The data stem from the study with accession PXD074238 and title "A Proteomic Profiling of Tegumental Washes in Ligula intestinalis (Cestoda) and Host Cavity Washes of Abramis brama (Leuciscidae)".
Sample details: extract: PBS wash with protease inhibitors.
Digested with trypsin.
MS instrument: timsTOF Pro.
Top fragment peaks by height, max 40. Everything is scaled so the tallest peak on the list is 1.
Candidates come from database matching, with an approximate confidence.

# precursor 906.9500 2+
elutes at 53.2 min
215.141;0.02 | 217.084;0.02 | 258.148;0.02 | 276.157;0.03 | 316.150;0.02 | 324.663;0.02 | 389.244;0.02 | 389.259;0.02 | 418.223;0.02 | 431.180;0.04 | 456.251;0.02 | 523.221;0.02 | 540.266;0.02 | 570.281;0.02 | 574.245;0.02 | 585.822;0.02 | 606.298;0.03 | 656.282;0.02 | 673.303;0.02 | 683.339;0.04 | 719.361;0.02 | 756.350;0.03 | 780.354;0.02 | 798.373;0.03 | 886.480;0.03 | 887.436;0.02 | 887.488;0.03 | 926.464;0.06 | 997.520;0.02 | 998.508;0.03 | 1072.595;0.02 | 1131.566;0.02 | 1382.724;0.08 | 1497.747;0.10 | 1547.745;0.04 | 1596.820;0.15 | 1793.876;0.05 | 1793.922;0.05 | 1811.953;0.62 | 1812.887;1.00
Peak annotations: {"276.157": "y2", "389.244": "y3", "683.339": "y5", "798.373": "y6", "926.464": "y7", "1382.724": "y11", "1497.747": "y12", "1596.820": "y13", "217.084": "b2", "316.150": "b3", "431.180": "b4", "673.303": "b6", "887.436": "b8", "258.148": "y2-H2O", "780.354": "y6-H2O", "756.350": "b7-H2O", "997.520": "b9-H2O", "998.508": "b9-NH3", "1812.887": "precursor", "523.221": "internal DMYL"}
Hits:
- SEVDLETIKDMYLEK (firm, 99%)
Theoretical neutral mass: 1811.8863 Da | Precursor mass error: -0.5 ppm | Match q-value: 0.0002 | Observed mass: 1811.885 Da